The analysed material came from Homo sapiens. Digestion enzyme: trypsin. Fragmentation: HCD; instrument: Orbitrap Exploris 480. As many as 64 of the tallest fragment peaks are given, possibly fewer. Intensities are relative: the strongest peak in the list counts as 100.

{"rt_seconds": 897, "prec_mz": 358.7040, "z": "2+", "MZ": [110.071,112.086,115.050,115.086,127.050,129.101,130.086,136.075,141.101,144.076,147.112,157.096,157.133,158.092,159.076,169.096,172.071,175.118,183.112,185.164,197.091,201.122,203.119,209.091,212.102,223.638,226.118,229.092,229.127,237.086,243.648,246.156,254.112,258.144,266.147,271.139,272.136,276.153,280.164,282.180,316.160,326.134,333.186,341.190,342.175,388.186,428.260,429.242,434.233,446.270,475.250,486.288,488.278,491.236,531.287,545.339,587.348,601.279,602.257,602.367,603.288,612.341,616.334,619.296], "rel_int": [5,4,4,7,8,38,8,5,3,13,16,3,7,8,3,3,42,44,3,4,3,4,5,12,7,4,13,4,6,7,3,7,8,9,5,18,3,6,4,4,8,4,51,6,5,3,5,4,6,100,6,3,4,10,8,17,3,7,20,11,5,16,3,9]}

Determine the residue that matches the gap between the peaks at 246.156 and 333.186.
Between the peaks lies a gap of 87.030, matching serine (S), for which the residue mass is 87.032.

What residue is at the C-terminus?
R (arginine).

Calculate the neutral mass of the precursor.
715.393 Da, found by subtracting 1.00728 from the m/z and multiplying the difference by 2.

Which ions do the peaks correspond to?
175.118	y1
246.156	y2
333.186	y3
446.270	y4
223.638	y4++
545.339	y5
172.071	b2
271.139	b3
158.092	y1-NH3
229.127	y2-NH3
316.160	y3-NH3
428.260	y4-H2O
429.242	y4-NH3
254.112	b3-NH3
144.076	a2
129.101	internal-GV-CO
157.096	internal-GV
159.076	internal-SA
183.112	internal-IS-H2O
201.122	internal-IS
112.086	imm. R-NH3

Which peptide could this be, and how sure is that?
NGVISAR (confidence 0.99)